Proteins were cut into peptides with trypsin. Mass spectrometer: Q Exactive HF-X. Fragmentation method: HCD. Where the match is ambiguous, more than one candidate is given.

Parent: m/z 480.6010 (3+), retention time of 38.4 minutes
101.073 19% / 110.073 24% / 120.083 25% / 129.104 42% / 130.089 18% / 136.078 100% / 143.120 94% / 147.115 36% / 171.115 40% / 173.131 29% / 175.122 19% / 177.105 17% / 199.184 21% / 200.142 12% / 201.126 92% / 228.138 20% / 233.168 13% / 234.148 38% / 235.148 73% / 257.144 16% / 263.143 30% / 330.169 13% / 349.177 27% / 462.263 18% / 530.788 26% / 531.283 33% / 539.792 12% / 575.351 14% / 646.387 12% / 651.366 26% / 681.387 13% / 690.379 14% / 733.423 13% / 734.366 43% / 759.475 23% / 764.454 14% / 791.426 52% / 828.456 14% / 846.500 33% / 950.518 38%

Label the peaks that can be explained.
175.122 is y1 +R | 651.366 is y5 | 764.454 is y6 +I | 950.518 is y8 +GE | 539.792 is y9++ +Q | 263.143 is b2 +VY | 530.788 is y9-H2O++ | 531.283 is y9-NH3++ | 235.148 is a2 | 330.169 is internal EIS | 101.073 is Q immonium | 120.083 is F immonium | 136.078 is Y immonium

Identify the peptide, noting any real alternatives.
VYVQGEISNFKR
Estimated confidence: 99%
Next best: none

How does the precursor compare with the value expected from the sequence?
With a calculated m/z of 480.5929, the error comes to +16.9 ppm.

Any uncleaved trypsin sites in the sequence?
1; cleavage was missed after K11.

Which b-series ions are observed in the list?
b2.

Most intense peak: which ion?
Identity of m/z 136.078: Y immonium - the immonium ion of tyrosine.